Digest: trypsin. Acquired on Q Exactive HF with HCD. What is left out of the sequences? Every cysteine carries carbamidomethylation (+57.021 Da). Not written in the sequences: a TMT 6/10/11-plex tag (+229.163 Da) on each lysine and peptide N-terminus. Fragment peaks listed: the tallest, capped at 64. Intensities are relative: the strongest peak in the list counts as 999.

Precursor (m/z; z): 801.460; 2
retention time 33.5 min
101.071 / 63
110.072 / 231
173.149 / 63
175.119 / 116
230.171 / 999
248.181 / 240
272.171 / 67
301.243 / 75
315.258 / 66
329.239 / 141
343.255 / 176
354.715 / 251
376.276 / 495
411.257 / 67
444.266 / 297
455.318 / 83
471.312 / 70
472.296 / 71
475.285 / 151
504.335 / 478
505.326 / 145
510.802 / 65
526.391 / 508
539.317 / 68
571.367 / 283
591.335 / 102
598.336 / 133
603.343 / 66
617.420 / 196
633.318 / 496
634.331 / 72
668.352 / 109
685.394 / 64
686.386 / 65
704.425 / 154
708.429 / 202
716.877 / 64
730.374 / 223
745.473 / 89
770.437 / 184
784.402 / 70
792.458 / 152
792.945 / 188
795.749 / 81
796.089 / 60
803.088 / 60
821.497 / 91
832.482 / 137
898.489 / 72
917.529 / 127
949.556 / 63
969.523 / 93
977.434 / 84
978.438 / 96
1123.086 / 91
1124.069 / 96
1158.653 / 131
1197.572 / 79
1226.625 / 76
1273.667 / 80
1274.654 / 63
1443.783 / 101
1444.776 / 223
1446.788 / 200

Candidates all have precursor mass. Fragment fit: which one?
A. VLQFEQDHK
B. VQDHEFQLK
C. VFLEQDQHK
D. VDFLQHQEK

The peptide is VDFLQHQEK (D). b and y ions matched: 4 for A, 5 for B, 4 for C and 13 for D.

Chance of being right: 99%
Fragment matches: immonium Q (101.071) | immonium H (110.072) | whole tag (230.171) | a1+ (301.243) | b1+ (329.239) | y1+ (376.276) | b2+ (444.266) | y2+ (505.326) | b3+ (591.335) | b4+ (704.425) | y4+ (770.437) | p-H2O++ (792.458) | p-NH3++ (792.945) | b5+ (832.482) | y5+ (898.489) | b6+ (969.523) | y7+ (1158.653) | b8+ (1226.625) | y8+ (1273.667)